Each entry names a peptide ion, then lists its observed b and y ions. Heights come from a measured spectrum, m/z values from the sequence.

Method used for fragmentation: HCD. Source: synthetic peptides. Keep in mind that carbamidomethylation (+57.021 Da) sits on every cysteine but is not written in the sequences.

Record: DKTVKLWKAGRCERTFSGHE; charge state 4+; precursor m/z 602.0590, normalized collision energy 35
981.492(20) "y16^2"
917.444(33) "y15^2"
860.902(31) "y14^2"
767.863(19) "y13^2"
753.392(8) "b19^3"
721.369(48) "y18^3"
707.706(17) "b18^3"
688.698(9) "b17^3"
687.686(33) "y17^3"
654.664(35) "y16^3"
611.965(22) "y15^3"
444.245(4) "b4"
417.199(5) "y7^2"
345.177(15) "b3"
342.141(4) "y3"
285.119(6) "y2"
244.129(29) "b2"
173.092(6) "b3^2"
148.060(100) "y1"

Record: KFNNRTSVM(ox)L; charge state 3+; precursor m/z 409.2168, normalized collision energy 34
947.506(4) "b8"
848.437(7) "b7"
836.429(1) "y7"
761.405(1) "b6"
660.358(2) "b5"
549.274(1) "y9^2"
547.774(8) "b9^2"
504.257(1) "b4"
474.257(100) "b8^2"
424.722(71) "b7^2"
381.206(6) "b6^2"
378.206(2) "y3"
330.682(4) "b5^2"
279.137(7) "y2"
276.171(3) "b2"
132.102(48) "y1"

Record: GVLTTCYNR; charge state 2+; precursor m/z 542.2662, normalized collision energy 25
927.435(53) "y7"
909.413(4) "b8"
814.351(100) "y6"
795.371(1) "b7"
713.304(54) "y5"
632.307(2) "b6"
612.256(35) "y4"
513.755(2) "y8^2"
472.277(3) "b5"
464.221(60) "y7^2"
452.225(21) "y3"
407.679(8) "y6^2"
371.229(15) "b4"
357.155(5) "y5^2"
289.162(9) "y2"
270.181(25) "b3"
175.119(5) "y1"
157.097(27) "b2"

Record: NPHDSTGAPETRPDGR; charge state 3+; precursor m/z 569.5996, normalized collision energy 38
927.464(5) "y8"
748.348(8) "y14^2"
680.816(14) "b13^2"
679.818(69) "y13^2"
622.305(72) "y12^2"
578.789(14) "y11^2"
528.265(10) "y10^2"
464.236(16) "y8^2"
444.220(16) "y4"
351.188(44) "y6^2"
232.140(100) "y2"
175.119(5) "y1"

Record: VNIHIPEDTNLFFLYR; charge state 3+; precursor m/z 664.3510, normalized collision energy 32
1414.700(2) "y11"
1393.711(1) "b12"
1246.643(5) "b11"
1188.605(1) "y9"
1133.559(19) "b10"
1073.578(2) "y8"
1019.516(6) "b9"
972.530(9) "y7"
918.468(8) "b8"
858.487(21) "y6"
803.441(4) "b7"
745.403(100) "y5"
707.854(1) "y11^2"
674.398(1) "b6"
623.825(6) "b11^2"
598.335(95) "y4"
577.346(60) "b5"
567.283(7) "b10^2"
510.261(6) "b9^2"
464.262(29) "b4"
459.738(3) "b8^2"
451.266(31) "y3"
402.224(1) "b7^2"
373.205(2) "y5^2"
338.182(16) "y2"
327.203(2) "b3"
299.671(1) "y4^2"
214.119(9) "b2"
175.119(14) "y1"

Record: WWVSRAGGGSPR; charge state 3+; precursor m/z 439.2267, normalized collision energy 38
601.305(32) "y7"
565.297(58) "y11^2"
530.268(33) "y6"
473.247(13) "y5"
472.257(100) "y10^2"
422.723(30) "y9^2"
416.225(2) "y4"
272.172(10) "y2"
237.127(2) "y5^2"
175.119(55) "y1"